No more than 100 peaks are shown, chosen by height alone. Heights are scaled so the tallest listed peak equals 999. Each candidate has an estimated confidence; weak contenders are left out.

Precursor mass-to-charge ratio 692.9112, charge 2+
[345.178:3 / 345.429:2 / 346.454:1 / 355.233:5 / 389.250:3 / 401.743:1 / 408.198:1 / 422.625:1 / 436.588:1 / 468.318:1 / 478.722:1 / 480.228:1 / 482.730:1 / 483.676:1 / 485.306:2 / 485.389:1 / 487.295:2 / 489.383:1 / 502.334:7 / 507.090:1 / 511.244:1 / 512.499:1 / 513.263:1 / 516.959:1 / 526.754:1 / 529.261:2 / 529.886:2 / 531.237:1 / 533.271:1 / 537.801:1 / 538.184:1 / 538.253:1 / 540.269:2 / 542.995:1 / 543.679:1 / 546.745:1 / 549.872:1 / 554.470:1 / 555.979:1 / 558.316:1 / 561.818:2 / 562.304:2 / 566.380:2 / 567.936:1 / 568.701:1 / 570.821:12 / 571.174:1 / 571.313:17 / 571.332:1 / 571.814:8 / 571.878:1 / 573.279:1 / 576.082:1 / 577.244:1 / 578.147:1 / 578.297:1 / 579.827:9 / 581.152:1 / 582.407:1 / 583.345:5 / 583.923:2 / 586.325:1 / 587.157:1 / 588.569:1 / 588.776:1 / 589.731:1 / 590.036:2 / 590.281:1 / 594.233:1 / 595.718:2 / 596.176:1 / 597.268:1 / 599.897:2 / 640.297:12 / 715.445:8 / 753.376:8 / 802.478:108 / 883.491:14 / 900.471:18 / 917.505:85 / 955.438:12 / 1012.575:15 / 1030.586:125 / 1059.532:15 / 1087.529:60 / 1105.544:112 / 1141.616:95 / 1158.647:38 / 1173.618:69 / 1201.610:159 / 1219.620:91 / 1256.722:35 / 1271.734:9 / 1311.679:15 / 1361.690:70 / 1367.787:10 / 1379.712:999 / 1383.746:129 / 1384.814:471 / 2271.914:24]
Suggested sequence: IIQLDSNVINKK
Confidence in the match: 0.90
Chemical formula: C61H109N17O19; Error: -0.5 ppm; Backbone bonds with an ion: 8 of 11; Measured neutral mass: 1383.808 Da; Order not fixed by the main ion series: N7-V8, N10-K12
Assigned peaks: 389.25 y3, 502.33 y4, 715.45 y6, 802.48 y7, 401.74 y7 2+, 917.51 y8, 1030.59 y9, 1158.65 y10, 579.83 y10 2+, 1271.73 y11, 355.23 b3, 468.32 b4, 583.35 b5, 883.49 b8, 485.31 y4-NH3, 900.47 y8-NH3, 1012.58 y9-H2O, 1141.62 y10-NH3, 570.82 y10-H2O 2+, 571.31 y10-NH3 2+, 1384.81 precursor, 571.81 y10-NH3 2+ M+1

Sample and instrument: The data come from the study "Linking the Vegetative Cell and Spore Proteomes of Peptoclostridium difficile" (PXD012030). Organism of origin: Clostridioides difficile 630. Recorded for this sample: strain: 630; method: 15N metabolic labelling; ZIC-HILIC fractionation; nanoLC FT-ICR MS/MS. Peptides were generated by digestion with trypsin.